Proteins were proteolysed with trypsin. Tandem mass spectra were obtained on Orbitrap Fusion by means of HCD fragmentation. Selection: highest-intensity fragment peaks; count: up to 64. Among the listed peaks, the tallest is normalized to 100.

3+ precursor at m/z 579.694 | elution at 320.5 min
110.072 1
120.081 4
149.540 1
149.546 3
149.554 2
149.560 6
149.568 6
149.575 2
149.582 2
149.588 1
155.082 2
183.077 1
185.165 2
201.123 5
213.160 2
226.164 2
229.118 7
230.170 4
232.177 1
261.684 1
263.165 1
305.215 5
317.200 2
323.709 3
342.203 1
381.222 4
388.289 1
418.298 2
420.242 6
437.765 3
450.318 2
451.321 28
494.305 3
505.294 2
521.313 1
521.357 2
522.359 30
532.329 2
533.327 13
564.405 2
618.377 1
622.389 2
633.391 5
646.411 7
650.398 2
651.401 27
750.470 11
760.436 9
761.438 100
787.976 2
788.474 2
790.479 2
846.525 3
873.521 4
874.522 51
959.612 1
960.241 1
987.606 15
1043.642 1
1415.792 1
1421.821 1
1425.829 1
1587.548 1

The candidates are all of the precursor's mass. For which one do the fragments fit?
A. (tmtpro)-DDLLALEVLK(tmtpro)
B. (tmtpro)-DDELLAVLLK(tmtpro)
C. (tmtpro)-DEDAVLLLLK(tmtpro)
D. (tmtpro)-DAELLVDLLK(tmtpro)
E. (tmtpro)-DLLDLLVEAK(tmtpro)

E, which is (tmtpro)-DLLDLLVEAK(tmtpro). b and y ions that find a matching peak: 5 for A, 4 for B, 4 for C, 4 for D and 12 for E.

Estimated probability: 0.99
Interpreted peaks:
185.165  int(LV-CO)
201.123  int(LD-CO)
213.160  int(LV)
226.164  y1(2+)
229.118  int(LD)
261.684  y2(2+)
305.215  tag ion
317.200  y3-H2O(2+)
342.203  int(LLD)
420.242  b1
451.321  y1
522.359  y2
533.327  b2
633.391  y3-H2O
646.411  b3
651.401  y3
750.470  y4
761.438  b4
846.525  y5-NH3
874.522  b5
959.612  y6-NH3
987.606  b6